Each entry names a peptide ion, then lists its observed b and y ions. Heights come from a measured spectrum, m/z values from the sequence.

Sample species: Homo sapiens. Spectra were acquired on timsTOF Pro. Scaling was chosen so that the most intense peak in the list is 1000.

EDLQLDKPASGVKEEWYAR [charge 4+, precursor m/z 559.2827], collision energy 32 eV
409.219;220 y3
427.196;440 y6++
486.219;571 b4
491.243;631 y7++
595.299;417 y4
612.804;560 y10++
648.323;833 y11++
696.849;1000 y12++
724.341;351 y5
820.412;679 b15++
853.384;530 y6
939.478;417 b8
981.479;613 y7
1224.601;196 y10
1392.691;315 y12

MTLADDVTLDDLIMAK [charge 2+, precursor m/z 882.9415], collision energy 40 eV
346.180;1000 b3
349.190;826 y3
417.217;665 b4
462.274;416 y4
532.244;833 b5
575.359;335 y5
647.271;509 b6
690.385;528 y6
746.339;199 b7
805.412;211 y7
918.496;298 y8
1019.544;373 y9
1118.613;248 y10
1233.640;280 y11
1348.667;447 y12
1419.704;329 y13

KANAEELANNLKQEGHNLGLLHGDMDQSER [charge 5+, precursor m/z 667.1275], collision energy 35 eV
514.262;785 b5
519.252;561 y4
679.312;701 y12++
756.389;411 b7
765.320;318 y6
937.368;523 y8
1018.466;1000 y18++

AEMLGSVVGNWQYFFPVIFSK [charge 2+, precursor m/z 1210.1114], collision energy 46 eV
445.212;1000 b4
494.297;726 y4
688.333;206 b7
690.419;676 y6
787.402;921 b8
958.466;647 b10
1144.546;235 b11
1275.677;265 y10

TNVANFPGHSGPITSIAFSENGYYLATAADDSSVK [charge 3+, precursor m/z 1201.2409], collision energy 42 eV
500.246;586 b5
647.315;1000 b6
650.299;664 y6
792.373;250 y8
832.923;440 b17++
893.421;345 y9
906.457;552 b18++
964.458;526 y10
1014.495;638 b20++
1025.480;552 b10
1292.638;629 b13
1403.669;198 y13

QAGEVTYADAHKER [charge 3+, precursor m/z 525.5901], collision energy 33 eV
304.162;539 y2
413.712;793 y7++
432.257;111 y3
495.244;644 y8++
545.767;505 y9++
569.315;1000 y4
595.302;519 y10++
640.353;452 y5
755.379;327 y6
826.417;207 y7
989.480;236 y8
1090.528;101 y9
1189.596;370 y10

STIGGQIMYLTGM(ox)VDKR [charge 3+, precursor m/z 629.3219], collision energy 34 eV
468.253;773 y8++
544.273;491 b6
657.357;836 b7
721.366;591 y6
792.897;1000 y14++
822.414;464 y7
935.498;545 y8
1098.561;173 y9

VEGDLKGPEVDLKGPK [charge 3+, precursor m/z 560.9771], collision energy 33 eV
301.187;592 y3
429.282;332 y4
584.340;1000 y11++
640.882;625 y12++
657.393;288 y6
726.906;663 y14++
756.461;261 y7
791.428;342 y15++
885.504;103 y8
982.557;391 y9
1039.578;489 y10

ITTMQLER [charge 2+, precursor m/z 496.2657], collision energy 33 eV
417.246;387 y3
545.304;606 y4
676.345;671 y5
777.392;542 y6
878.440;1000 y7

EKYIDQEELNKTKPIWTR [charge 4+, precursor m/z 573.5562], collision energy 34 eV
421.208;575 b3
462.246;346 y3
518.235;335 b8++
534.292;447 b4
572.335;520 y9++
575.330;313 y4
628.877;441 y10++
672.383;1000 y5
757.920;452 y12++
800.478;553 y6
901.525;346 y7
1029.620;229 y8
1143.663;184 y9

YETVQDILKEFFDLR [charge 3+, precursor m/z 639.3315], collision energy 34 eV
288.203;283 y2
293.113;342 b2
550.298;717 y4
697.367;151 y5
712.383;605 y11++
761.917;1000 y12++
812.441;691 y13++
826.409;454 y6
954.504;572 y7
1067.588;329 y8
1180.672;211 y9
1423.758;66 y11